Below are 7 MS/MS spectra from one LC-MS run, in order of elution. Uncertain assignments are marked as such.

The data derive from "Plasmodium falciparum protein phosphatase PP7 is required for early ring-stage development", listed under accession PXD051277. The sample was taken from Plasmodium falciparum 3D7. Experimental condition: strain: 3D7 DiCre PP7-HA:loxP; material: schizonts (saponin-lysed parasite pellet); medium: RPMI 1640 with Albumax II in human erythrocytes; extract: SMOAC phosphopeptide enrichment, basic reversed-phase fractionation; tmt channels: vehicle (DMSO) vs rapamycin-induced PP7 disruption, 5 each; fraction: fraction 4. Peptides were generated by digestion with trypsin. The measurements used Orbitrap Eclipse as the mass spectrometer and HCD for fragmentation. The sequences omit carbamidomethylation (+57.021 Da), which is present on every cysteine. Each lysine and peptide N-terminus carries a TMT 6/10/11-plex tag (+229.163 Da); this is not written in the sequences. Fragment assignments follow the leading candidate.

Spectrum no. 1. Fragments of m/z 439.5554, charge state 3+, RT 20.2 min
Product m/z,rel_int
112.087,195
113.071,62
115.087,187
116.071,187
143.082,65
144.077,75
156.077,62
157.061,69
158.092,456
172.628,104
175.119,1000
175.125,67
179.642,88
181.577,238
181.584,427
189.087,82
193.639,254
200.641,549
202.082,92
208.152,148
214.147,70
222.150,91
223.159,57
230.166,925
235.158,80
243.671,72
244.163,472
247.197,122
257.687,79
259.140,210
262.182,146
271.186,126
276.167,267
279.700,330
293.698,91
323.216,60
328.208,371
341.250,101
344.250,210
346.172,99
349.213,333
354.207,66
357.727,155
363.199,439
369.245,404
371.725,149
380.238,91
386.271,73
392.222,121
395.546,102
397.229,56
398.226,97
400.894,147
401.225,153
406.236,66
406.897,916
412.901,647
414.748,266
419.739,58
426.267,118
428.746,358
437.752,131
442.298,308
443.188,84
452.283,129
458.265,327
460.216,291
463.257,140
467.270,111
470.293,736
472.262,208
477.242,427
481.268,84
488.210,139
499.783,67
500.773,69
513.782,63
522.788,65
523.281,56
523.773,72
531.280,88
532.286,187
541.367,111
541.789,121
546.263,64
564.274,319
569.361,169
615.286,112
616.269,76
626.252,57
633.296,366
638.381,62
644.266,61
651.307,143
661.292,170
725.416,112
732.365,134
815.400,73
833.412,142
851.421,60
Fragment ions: 175.119: y1, 276.167: y2, 363.199: y3, 477.242: y4, 564.274: y5, 386.271: b1, 193.639: b1(2+), 244.163: b2(2+), 293.698: b3(2+), 158.092: y1-17, 259.140: y2-17, 346.172: y3-17, 460.216: y4-17, 546.263: y5-18, 633.296: y6-98, 732.365: y7-98, 833.412: y8-98, 470.293: b2-17, 235.158: b2-18(2+), 569.361: b3-17, 328.208: b4-98(2+), 371.725: b5-98(2+), 428.746: b6-98(2+), 472.262: b7-98(2+), 522.788: b8-98(2+), 406.897: prec-98(3+), 189.087: ST internal, 202.082: SN internal, 112.087: imm. R-17
Best hit: RTVS[+79.9663]SNSTR
Confidence in the match: 0.98
Calculated mass: 1315.6448 Da; Intensity explained: 44%

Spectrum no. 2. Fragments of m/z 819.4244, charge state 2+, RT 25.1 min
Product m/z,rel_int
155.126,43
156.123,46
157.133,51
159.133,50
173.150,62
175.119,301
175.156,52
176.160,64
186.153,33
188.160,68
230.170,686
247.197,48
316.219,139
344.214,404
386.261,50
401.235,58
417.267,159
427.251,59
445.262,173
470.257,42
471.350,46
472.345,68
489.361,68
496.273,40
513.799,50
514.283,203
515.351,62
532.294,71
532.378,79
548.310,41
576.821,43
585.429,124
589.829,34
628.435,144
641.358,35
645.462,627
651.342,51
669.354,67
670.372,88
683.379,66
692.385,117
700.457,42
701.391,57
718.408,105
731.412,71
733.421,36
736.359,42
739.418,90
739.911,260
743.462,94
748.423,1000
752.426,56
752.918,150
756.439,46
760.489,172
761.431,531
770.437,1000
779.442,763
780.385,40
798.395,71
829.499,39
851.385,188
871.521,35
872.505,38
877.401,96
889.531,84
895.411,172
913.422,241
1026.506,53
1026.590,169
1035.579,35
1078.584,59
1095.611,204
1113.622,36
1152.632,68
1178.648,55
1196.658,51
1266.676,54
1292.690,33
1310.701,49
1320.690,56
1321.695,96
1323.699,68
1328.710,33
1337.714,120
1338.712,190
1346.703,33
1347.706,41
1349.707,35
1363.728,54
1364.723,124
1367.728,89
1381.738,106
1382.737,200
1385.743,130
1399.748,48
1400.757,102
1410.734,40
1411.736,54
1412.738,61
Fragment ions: 175.119: y1, 532.378: y2, 645.462: y3, 760.489: y4, 889.531: y5, 1026.590: y6, 513.799: y6(2+), 344.214: b1, 445.262: b2, 515.351: y2-17, 628.435: y3-17, 743.462: y4-17, 871.521: y5-18, 872.505: y5-17, 1095.611: y7-98, 548.310: y7-98(2+), 1196.658: y8-98, 427.251: b2-18, 514.283: b3-98, 651.342: b4-98, 780.385: b5-98, 895.411: b6-98, 683.379: b8-98(2+), 316.219: a1, 417.267: a2, 770.437: prec-98(2+), 230.170: cleaved tag
Best hit: NTS[+79.9663]HEDIKR
Confidence in the match: 0.99
Calculated mass: 1636.8340 Da; Intensity explained: 41%

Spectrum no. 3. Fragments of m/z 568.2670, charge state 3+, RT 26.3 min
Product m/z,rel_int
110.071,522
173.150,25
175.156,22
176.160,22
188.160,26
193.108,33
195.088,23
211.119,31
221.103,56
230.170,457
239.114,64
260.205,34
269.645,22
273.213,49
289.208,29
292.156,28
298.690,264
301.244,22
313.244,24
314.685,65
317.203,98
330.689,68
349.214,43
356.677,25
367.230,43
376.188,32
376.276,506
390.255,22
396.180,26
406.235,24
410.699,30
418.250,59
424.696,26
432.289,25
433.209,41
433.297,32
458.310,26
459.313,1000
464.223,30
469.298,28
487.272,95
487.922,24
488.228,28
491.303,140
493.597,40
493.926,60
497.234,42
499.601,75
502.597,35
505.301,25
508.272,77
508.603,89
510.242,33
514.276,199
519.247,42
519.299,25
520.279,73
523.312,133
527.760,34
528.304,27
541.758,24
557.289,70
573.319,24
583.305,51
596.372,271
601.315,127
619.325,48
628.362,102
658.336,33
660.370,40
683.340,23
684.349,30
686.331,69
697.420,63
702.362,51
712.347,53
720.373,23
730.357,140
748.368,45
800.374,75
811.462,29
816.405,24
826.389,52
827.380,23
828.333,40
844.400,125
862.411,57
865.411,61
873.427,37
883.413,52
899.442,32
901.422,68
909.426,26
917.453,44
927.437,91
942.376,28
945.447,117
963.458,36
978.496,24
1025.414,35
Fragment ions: 376.276: y1, 523.312: y2, 660.370: y3, 330.689: y3(2+), 317.203: b1, 418.250: b2, 828.333: b5, 942.376: b6, 459.313: y2-64, 505.301: y2-18, 596.372: y3-64, 298.690: y3-64(2+), 697.420: y4-64, 811.462: y5-64, 487.272: b3-98, 601.315: b4-98, 730.357: b5-98, 844.400: b6-98, 945.447: b7-98, 1025.414: b7-18, 541.758: b8-98(2+), 289.208: a1, 390.255: a2, 110.071: imm. H, 230.170: cleaved tag
Best hit: STS[+79.9663]NENTHM[+15.9949]K
Confidence in the match: 0.90
Runners-up: STSNENT[+79.9663]HM[+15.9949]K, probability 0.05
Same sequence; the site is what is uncertain.
Calculated mass: 1701.7799 Da; Intensity explained: 56%

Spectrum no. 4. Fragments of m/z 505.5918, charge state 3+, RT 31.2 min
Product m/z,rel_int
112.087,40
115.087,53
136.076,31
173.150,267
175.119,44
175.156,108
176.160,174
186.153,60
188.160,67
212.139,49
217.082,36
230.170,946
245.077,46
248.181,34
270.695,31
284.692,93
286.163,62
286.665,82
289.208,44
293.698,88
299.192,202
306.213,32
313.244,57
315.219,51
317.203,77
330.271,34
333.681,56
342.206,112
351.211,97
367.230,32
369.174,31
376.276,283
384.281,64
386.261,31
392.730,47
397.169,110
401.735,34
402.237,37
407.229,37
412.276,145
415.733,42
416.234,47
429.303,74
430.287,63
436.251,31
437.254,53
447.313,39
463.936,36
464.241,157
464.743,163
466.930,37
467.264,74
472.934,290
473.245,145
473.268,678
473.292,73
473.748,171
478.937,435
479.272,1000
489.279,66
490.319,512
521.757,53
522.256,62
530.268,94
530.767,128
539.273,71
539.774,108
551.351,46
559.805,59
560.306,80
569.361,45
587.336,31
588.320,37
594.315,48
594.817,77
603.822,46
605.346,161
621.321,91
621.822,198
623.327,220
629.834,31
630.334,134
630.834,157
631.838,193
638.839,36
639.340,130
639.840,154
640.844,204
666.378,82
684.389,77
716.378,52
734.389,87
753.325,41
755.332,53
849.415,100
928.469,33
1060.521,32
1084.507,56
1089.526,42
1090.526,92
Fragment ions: 376.276: y1, 490.319: y2, 605.346: y3, 734.389: y4, 849.415: y5, 559.805: y7(2+), 397.169: b1, 333.681: b3(2+), 473.292: y2-17, 587.336: y3-18, 588.320: y3-17, 716.378: y4-18, 412.276: b2-98, 284.692: b3-98(2+), 342.206: b4-98(2+), 464.241: b6-98(2+), 369.174: a1, 472.934: prec-98(3+), 112.087: imm. R-17, 230.170: cleaved tag, 464.743: b6-98(2+) isotope, 560.306: y7(2+) isotope
Best hit: S[+79.9663]LRDEDNK
Confidence in the match: 0.99
Calculated mass: 1513.7543 Da; Intensity explained: 31%

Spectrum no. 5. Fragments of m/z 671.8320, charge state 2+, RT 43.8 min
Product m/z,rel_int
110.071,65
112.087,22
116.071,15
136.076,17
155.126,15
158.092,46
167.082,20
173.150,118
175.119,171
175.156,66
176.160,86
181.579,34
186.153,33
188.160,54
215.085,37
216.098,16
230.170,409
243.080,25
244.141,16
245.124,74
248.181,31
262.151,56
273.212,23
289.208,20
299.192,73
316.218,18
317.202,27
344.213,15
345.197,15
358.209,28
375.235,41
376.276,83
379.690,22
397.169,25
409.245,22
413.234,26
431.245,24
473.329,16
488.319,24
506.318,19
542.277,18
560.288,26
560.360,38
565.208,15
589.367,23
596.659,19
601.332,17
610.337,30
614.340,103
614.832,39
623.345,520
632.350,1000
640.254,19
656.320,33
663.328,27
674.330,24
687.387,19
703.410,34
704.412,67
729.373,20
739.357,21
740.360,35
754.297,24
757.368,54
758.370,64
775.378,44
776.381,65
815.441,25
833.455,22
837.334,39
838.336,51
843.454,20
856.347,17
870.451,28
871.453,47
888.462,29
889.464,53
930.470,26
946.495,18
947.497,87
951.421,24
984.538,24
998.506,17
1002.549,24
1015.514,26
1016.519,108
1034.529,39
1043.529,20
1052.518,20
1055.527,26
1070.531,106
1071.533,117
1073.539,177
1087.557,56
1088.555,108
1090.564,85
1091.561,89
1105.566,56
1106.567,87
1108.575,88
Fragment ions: 175.119: y1, 262.151: y2, 375.235: y3, 488.319: y4, 589.367: y5, 703.410: y6, 946.495: y8, 397.169: b1, 640.254: b3, 754.297: b4, 158.092: y1-17, 244.141: y2-18, 245.124: y2-17, 358.209: y3-17, 413.234: b2-98, 542.277: b3-98, 656.320: b4-98, 757.368: b5-98, 837.334: b5-18, 870.451: b6-98, 112.087: imm. R-17, 230.170: cleaved tag
Best hit: S[+79.9663]NENTIISR
Confidence in the match: 0.90
Calculated mass: 1341.6492 Da; Intensity explained: 20%

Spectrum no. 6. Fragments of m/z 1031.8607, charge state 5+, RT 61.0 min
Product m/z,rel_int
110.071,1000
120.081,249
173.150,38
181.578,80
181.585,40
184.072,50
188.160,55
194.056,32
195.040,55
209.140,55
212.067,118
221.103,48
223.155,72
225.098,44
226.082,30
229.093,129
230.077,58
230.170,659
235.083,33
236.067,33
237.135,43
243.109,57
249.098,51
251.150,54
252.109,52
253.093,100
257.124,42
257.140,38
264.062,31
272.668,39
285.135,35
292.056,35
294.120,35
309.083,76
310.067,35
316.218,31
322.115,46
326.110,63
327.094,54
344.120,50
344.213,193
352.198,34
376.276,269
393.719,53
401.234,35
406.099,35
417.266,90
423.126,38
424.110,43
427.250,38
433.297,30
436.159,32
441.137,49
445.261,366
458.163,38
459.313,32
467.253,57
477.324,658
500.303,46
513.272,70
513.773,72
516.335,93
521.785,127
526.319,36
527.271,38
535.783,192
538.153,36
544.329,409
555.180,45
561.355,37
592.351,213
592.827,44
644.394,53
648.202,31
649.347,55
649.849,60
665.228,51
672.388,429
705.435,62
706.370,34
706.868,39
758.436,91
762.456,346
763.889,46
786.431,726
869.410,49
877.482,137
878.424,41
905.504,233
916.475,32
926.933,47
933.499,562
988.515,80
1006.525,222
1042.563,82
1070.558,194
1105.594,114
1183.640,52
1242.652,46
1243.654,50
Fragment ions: 376.276: y1, 477.324: y2, 592.351: y3, 705.435: y4, 762.456: y5, 877.482: y6, 1006.525: y7, 1105.594: y8, 1242.652: y9, 344.213: b1, 445.261: b2, 544.329: b3, 672.388: b4, 786.431: b5, 933.499: b6, 1070.558: b7, 535.783: b7(2+), 1183.640: b8, 649.347: b9(2+), 706.370: b10(2+), 459.313: y2-18, 988.515: y7-18, 427.250: b2-18, 526.319: b3-18, 916.475: b6-17, 527.271: b7-17(2+), 869.410: b13-17(2+), 316.218: a1, 417.266: a2, 516.335: a3, 644.394: a4, 758.436: a5, 905.504: a6, 1042.563: a7, 209.140: HV-28 internal, 223.155: HI-28 internal, 225.098: DH-28 internal, 229.093: NN internal, 230.077: ND internal, 237.135: HV internal, 243.109: QN internal, 251.150: HI internal, 252.109: HN internal, 253.093: DH internal, 257.124: QQ internal, 257.140: FH-28 internal, 285.135: FH internal, 344.120: NND internal, 458.163: NNND internal, 110.071: imm. H, 120.081: imm. F, 230.170: cleaved tag, 649.849: b9(2+) isotope, 706.868: b10(2+) isotope, 1243.654: y9 isotope
Best hit: NTVQNFHINNNNDNNNDNNNTQQLQHNNNS[+79.9663]DHVEDGLDTK
Confidence in the match: 0.55
Runners-up: NTVQNFHINNNNDNNNDNNNT[+79.9663]QQLQHNNNSDHVEDGLDTK, probability 0.35
Same sequence; the site is what is uncertain.

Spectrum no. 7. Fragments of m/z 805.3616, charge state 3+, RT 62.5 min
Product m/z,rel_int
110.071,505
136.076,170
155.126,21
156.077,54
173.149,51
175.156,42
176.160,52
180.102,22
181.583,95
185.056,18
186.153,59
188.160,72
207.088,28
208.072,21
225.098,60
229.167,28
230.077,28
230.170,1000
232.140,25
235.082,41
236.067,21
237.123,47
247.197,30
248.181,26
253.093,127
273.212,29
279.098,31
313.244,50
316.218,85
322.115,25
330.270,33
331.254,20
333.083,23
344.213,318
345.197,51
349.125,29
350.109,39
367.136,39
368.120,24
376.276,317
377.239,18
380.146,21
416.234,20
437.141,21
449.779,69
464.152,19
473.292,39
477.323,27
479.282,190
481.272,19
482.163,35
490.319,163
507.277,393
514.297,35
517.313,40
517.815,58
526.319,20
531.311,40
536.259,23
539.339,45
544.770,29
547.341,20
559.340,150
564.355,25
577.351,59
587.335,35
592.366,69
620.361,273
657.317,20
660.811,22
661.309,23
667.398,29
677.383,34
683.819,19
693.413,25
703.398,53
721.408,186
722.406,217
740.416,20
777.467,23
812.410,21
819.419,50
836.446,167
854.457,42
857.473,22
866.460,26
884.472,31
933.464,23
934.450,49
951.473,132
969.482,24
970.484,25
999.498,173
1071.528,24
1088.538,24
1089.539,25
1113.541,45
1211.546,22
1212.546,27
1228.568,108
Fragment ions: 376.276: y1, 490.319: y2, 657.317: y3, 344.213: b1, 507.277: b2, 620.361: b3, 721.408: b4, 884.472: b5, 999.498: b6, 1113.541: b7, 1228.568: b8, 473.292: y2-17, 559.340: y3-98, 722.406: y4-98, 836.446: y5-98, 951.473: y6-98, 1088.538: y7-98, 544.770: y7-98(2+), 703.398: b4-18, 866.460: b5-18, 1211.546: b8-17, 316.218: a1, 479.282: a2, 592.366: a3, 693.413: a4, 225.098: DH-28 internal, 230.077: DN internal, 253.093: DH internal, 279.098: YD internal, 367.136: NDH internal, 368.120: DHD internal, 380.146: TYD internal, 482.163: DNDH internal, 110.071: imm. H, 136.076: imm. Y, 230.170: cleaved tag, 1089.539: y7-98 isotope, 1212.546: b8-17 isotope
Best hit: NYITYDNDHDNYS[+79.9663]NK
Confidence in the match: 0.99
Calculated mass: 2413.0629 Da; Intensity explained: 72%